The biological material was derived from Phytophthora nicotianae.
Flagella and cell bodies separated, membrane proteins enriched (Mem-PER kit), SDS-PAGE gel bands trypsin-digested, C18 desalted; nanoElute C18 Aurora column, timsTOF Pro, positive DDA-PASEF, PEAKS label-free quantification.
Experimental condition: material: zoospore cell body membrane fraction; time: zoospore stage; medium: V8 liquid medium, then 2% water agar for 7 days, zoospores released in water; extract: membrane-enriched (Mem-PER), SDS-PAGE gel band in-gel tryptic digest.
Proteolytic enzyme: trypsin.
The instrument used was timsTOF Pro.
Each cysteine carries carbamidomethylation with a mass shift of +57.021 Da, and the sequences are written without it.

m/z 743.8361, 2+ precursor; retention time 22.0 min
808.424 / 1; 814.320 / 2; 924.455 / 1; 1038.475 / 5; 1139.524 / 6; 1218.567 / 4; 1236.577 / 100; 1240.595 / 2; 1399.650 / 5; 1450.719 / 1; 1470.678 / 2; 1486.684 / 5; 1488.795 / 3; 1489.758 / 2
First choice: SYPTDDNAEAYLK, 90%
PTMs: none
Calculated mass: 1485.6624 Da
Mass error: -3.2 ppm
Intensity explained: 87%
Backbone bonds with an ion: 5 of 12
Neutral mass: 1485.658 Da
Order taken from the database: N7-K13
Peaks accounted for: 808.424 y7; 1038.475 y9; 1139.524 y10; 1218.567 y11-H2O; 1236.577 y11; 1399.650 y12